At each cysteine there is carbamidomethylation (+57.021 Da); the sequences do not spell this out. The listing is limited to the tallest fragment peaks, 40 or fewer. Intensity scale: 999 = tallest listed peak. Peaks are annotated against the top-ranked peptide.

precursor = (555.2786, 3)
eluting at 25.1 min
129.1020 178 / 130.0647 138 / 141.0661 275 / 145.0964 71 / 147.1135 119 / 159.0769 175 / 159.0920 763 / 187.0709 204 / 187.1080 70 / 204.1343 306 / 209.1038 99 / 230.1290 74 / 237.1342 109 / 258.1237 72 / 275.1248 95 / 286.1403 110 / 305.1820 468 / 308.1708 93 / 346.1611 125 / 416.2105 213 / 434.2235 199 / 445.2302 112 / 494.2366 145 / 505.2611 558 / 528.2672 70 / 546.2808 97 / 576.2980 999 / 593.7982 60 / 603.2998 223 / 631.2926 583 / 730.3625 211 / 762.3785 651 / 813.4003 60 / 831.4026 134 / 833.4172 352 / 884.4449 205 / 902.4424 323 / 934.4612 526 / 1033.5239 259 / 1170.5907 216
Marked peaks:
147.11 → y1
204.13 → y2
305.18 → y3
434.22 → y4
505.26 → y5
576.30 → y6
762.38 → y7
833.42 → y8
934.46 → y9
1033.52 → y10
1170.59 → y11
187.07 → b2
286.14 → b3
494.24 → b5
631.29 → b6
730.36 → b7
831.40 → b8
416.21 → b8++
902.44 → b9
129.10 → y1-H2O
187.11 → y2-NH3
209.10 → y4-NH3++
813.40 → b8-H2O
884.44 → b9-H2O
159.08 → a2
603.30 → a6
230.13 → int(AW-CO)
237.13 → int(HV)
258.12 → int(AW)
275.12 → int(HH)
308.17 → int(VAH)
346.16 → int(AHH)
445.23 → int(VAHH)
159.09 → immonium W
Proposed peptide: ADVAHHVTAWAAETGK
Estimated confidence: 99%
Elemental formula: C73H110N22O23 | Bond coverage: 13 of 15 | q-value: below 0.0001 | Species: Sordaria macrospora | Measured neutral mass: 1662.814 Da

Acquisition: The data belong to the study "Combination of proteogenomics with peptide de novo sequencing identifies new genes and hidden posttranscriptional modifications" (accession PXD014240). The sample was obtained from Sordaria macrospora. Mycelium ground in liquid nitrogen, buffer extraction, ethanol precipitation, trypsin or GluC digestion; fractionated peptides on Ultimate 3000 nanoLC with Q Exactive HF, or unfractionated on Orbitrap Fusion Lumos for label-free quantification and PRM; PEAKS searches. Sample details: strain: R19027 (wild type); genotype: wild type; genome: PRJNA391581; material: mycelium; time: 7 days; medium: BMM liquid medium; method: trypsin digestion, pH 8. Digest: trypsin.